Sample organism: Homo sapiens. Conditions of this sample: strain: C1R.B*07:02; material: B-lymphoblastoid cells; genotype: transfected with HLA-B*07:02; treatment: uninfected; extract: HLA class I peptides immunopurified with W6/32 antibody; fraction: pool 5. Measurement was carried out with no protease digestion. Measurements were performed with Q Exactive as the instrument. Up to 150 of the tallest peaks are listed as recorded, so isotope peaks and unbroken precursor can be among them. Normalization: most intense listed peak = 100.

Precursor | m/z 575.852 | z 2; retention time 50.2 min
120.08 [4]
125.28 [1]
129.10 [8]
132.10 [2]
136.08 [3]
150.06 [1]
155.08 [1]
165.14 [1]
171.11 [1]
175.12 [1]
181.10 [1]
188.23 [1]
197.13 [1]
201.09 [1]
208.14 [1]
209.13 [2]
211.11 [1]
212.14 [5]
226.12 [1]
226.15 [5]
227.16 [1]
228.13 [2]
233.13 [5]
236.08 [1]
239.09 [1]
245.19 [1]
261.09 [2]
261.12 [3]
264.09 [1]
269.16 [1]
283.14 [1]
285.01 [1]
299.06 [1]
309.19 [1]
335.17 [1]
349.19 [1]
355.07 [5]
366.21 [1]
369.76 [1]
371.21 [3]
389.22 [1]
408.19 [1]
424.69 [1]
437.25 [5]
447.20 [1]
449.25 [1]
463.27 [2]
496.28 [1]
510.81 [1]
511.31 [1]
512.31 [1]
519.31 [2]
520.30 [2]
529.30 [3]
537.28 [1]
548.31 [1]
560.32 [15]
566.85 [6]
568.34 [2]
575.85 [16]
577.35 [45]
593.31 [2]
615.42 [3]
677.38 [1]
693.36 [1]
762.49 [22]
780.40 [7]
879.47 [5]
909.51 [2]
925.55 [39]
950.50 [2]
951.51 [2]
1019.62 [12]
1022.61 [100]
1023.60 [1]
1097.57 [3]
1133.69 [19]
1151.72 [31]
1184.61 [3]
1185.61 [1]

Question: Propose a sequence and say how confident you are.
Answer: KPYFLRLTL
Estimated confidence: confident, 99%

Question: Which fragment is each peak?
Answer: 120.08 = F immonium; 132.10 = y1; 136.08 = Y immonium; 208.14 = b2-H2O; 209.13 = b2-NH3; 226.15 = b2; 227.16 = b2 isotope; 233.13 = int(PY-CO); 261.12 = int(PY); 371.21 = b3-H2O; 389.22 = b3; 408.19 = int(PYF); 566.85 = precursor-H2O++; 575.85 = precursor++; 615.42 = y5; 677.38 = int(PYFLR); 762.49 = y6; 925.55 = y7; 1022.61 = y8; 1023.60 = y8 isotope

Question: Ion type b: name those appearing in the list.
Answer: b2 and b3.